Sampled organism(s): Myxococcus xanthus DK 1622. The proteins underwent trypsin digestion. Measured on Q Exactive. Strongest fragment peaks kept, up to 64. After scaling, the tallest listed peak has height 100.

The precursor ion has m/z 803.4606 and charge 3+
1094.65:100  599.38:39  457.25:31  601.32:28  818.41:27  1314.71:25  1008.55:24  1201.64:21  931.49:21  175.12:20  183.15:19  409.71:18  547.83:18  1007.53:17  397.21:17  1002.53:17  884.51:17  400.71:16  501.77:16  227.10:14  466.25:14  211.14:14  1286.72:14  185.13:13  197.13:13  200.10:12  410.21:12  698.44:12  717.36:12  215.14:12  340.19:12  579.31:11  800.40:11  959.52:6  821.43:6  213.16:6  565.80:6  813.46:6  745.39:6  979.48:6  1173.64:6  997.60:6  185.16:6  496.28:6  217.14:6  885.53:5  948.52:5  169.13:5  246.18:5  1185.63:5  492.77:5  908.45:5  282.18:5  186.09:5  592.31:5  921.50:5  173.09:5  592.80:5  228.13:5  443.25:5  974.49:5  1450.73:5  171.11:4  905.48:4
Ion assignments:
y5 599.38
y6 +V 698.44
y7 +D 813.46
y8 +A 884.51
y9 +L 997.60
y10 +P 1094.65
y10^2+ 547.83
b7 717.36
b8 +T 818.41
b8^2+ 409.71
b9 +L 931.49
b9^2+ 466.25
b10 +A 1002.53
b10^2+ 501.77
b11^2+ +Q 565.80
b12 +A 1201.64
b12^2+ 601.32
b13 +L 1314.71
b18^2+ 905.48
b4-NH3^2+ 200.10
b8-H2O 800.40
b8-H2O^2+ 400.71
b9-H2O^2+ 457.25
b10-H2O^2+ 492.77
b12-H2O^2+ 592.31
b12-NH3^2+ 592.80
a12 1173.64
a13 1286.72
internal-VP-CO 169.13
internal-TA 173.09
internal-LP-CO 183.15
internal-LA 185.13
internal-VP 197.13
internal-LP 211.14
internal-TL 215.14
internal-PE 227.10
internal-ALP 282.18
internal-PEL 340.19
internal-PLAD 397.21
internal-PLADV 496.28
Peptide: RTASGPFTLAQALPLADVPELLK (99%)
Modified residues: none | Molecular formula: C110H182N28O32 | Calculated monoisotopic mass: 2407.3475 Da | Error: +5.2 ppm | Share of listed intensity explained: 78% | Bonds covered: 12 of 22 | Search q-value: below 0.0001